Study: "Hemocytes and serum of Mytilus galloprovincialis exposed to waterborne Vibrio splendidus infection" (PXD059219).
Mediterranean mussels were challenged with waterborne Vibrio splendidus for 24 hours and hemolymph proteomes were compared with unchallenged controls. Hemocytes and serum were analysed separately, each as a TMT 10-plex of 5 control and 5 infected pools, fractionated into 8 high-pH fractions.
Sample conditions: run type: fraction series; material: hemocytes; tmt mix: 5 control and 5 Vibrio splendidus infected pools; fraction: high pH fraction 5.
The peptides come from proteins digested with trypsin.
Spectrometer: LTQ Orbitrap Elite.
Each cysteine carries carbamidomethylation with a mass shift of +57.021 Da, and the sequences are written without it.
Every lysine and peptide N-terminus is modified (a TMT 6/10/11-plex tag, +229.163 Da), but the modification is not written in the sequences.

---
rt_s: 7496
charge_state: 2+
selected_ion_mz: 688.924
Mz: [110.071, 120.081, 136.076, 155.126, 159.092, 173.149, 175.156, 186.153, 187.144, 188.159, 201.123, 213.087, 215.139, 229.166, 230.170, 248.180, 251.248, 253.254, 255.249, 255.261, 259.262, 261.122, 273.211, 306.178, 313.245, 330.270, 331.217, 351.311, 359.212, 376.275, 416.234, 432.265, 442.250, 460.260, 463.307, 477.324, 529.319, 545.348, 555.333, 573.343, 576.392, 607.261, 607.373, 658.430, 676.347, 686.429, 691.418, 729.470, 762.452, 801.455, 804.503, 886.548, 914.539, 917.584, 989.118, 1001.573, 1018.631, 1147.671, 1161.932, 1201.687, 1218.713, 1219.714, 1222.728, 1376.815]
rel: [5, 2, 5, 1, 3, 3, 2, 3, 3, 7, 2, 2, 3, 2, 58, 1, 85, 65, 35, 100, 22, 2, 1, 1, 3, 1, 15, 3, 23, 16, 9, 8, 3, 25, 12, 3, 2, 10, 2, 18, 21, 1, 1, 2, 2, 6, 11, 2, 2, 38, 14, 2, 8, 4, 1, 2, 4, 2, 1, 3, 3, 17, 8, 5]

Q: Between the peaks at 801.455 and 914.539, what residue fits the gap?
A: Difference 113.084, in line with leucine or isoleucine (L/I) (residue mass 113.084).

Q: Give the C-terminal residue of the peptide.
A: Lysine [K].

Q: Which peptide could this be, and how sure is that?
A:
- ETILDLSK - firm

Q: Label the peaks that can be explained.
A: whole tag (230.170), b5 (801.455), b2 (460.260), b1 (359.212), y3 (576.392), b3 (573.343), y1 (376.275), a1 (331.217), y5 (804.503), y2 (463.307), y4 (691.418), a3 (545.348), a2 (432.265), b6 (914.539), b4 (686.429), y7 (1018.631), y6 (917.584), b2-H2O (442.250), b3-H2O (555.333), a6 (886.548), b7 (1001.573), a4 (658.430)